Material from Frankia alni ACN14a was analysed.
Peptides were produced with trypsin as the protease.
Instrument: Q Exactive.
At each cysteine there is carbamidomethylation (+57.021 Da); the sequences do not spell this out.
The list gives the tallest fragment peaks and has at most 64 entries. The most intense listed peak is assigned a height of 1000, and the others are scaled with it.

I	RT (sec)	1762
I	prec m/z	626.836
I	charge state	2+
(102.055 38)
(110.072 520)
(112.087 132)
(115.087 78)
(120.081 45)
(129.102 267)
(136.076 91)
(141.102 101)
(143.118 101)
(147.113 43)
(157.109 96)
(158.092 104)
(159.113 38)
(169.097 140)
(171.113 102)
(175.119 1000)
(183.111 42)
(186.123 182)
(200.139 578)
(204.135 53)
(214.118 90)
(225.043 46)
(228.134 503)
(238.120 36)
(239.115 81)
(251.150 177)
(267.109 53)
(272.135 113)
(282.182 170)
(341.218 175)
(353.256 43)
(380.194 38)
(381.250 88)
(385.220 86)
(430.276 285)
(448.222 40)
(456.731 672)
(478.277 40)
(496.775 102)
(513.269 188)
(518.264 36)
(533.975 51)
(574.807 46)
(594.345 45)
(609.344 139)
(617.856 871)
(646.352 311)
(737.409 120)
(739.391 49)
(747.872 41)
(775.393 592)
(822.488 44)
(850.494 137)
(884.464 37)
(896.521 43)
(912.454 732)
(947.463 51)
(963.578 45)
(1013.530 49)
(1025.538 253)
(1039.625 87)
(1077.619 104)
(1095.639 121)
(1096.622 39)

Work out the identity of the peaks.
imm(E) at 102.06; imm(H) at 110.07; imm(R-NH3) at 112.09; y1-H2O at 157.11; y1-NH3 at 158.09; y1 at 175.12; a2 at 200.14; b2 at 228.13; HE-CO internal at 239.12; LH internal at 251.15; HE internal at 267.11; b3 at 341.22; LHE internal at 380.19; y4 at 430.28; y8++ at 456.73; b4 at 478.28; y9++ at 513.27; y6 at 646.35; y7 at 775.39; y8 at 912.45; b9-H2O at 947.46; y9 at 1025.54

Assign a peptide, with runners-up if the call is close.
1. NLLHETDAAIR, probability 99%
Looks chimeric with: RAQGPGGLILNR [z=2] - b8 at 737.41; b9 at 850.49; b10 at 963.58; b11 at 1077.62